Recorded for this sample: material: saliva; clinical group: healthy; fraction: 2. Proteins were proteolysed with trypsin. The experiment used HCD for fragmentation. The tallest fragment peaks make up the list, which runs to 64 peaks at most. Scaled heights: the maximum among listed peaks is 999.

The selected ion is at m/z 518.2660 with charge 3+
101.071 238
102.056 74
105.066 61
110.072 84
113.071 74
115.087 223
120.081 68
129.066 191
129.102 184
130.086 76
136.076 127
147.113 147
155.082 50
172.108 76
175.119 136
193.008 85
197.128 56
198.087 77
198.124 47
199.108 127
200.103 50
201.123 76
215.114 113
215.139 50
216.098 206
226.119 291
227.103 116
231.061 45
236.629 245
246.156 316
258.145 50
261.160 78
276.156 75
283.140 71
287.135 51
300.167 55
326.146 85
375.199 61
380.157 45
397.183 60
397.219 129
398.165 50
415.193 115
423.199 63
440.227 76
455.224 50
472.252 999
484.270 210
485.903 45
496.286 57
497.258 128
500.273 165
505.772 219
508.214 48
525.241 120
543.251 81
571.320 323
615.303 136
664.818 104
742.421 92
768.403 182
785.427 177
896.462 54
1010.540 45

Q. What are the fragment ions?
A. a2 at 101.071, Imm-E at 102.056, b2 at 129.066, int QA-CO at 172.108, y1 at 175.119, int VP at 197.128, b3-H2O at 198.087, int PQ-CO at 198.124, int PE-CO at 199.108, int QA at 200.103, int GR[+0.9840] at 215.114, b3 at 216.098, int PQ at 226.119, int PE at 227.103, y4++ at 236.629, y2 at 246.156, int PQG at 283.140, int ASQ at 287.135, b4-H2O at 326.146, y3 at 375.199, b5-H2O at 397.183, b5-NH3 at 398.165, b5 at 415.193, int PQGR[+0.9840] at 440.227, y4-NH3 at 455.224, y4 at 472.252, y9-NH3++ at 497.258, y9++ at 505.772, b7-H2O at 525.241, b7 at 543.251, y5 at 571.320, y7-NH3 at 768.403, y7 at 785.427, y8-NH3 at 896.462, y9 at 1010.540

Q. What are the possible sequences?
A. {"GASQAGAPQGR[+0.9840]VPEAR": "99%"}

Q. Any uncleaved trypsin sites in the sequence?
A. None were missed.

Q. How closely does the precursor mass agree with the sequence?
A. m/z (calc) = 518.2657; error = +0.5 ppm.

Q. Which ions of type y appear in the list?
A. y1, y2, y3, y4, y5, y7 and y9.